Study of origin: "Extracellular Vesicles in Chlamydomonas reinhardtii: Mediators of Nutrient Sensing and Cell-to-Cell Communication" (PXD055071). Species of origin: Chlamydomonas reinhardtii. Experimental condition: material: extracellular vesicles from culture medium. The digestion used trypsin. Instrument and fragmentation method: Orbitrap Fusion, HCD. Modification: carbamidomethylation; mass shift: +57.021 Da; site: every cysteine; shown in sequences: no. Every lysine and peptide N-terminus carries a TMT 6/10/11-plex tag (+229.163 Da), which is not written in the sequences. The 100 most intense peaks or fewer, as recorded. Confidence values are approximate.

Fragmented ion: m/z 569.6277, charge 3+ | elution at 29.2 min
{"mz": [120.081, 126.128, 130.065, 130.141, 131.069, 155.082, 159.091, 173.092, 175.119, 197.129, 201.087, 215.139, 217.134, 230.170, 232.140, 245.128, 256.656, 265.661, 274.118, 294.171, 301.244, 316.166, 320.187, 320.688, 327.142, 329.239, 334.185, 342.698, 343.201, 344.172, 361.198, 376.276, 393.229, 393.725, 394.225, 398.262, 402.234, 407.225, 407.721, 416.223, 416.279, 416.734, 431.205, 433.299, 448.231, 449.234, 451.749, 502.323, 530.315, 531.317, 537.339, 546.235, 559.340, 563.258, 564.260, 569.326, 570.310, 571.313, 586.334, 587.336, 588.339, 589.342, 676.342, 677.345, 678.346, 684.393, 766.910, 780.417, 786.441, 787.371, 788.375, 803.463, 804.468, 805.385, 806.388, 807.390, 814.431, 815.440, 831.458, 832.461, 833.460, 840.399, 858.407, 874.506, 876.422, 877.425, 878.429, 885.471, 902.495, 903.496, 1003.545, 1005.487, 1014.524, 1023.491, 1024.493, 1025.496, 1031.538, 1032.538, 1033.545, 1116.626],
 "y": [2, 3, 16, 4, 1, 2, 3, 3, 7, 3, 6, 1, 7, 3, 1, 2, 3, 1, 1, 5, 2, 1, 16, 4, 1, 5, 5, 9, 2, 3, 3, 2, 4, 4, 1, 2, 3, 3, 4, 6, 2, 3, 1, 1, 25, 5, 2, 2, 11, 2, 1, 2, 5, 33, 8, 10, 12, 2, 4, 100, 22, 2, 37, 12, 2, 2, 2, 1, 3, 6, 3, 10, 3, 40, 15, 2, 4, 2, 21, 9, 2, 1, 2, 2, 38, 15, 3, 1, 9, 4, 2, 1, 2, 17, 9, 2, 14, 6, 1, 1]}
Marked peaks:
- 175.119: y1
- 361.198: y2
- 448.231: y3
- 563.258: y4
- 676.342: y5
- 805.385: y6
- 876.422: y7
- 1023.491: y8
- 329.239: b1
- 530.315: b3
- 587.336: b4
- 684.393: b5
- 831.458: b6
- 902.495: b7
- 1031.538: b8
- 344.172: y2-17
- 431.205: y3-17
- 546.235: y4-17
- 787.371: y6-18
- 858.407: y7-18
- 1005.487: y8-18
- 398.262: b2-18
- 814.431: b6-17
- 885.471: b7-17
- 301.244: a1
- 502.323: a3
- 559.340: a4
- 803.463: a6
- 1003.545: a8
- 155.082: internal GP
- 173.092: internal AE-28
- 201.087: internal AE
- 217.134: internal PF-28
- 245.128: internal PF
- 274.118: internal SW
- 316.166: internal PFA
- 120.081: imm. F
- 159.091: imm. W
- 230.170: tag ion
- 126.128: tag reporter
- 130.141: tag reporter
- 449.234: y3 M+1
- 531.317: b3 M+1
- 564.260: y4 M+1
- 588.339: b4 M+1
- 589.342: b4 M+2
- 677.345: y5 M+1
- 678.346: y5 M+2
- 788.375: y6-18 M+1
- 804.468: a6 M+1
- 806.388: y6 M+1
- 807.390: y6 M+2
- 815.440: b6-17 M+1
- 832.461: b6 M+1
- 833.460: b6 M+2
- 877.425: y7 M+1
- 878.429: y7 M+2
- 903.496: b7 M+1
- 1024.493: y8 M+1
- 1025.496: y8 M+2
- 1032.538: b8 M+1
- 1033.545: b8 M+2
Potential peptides:
1. VSNGPFAEIDSWR, probability 0.99
Calculated monoisotopic mass: 1705.8627 Da | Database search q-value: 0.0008 | Precursor neutral mass: 1705.861 Da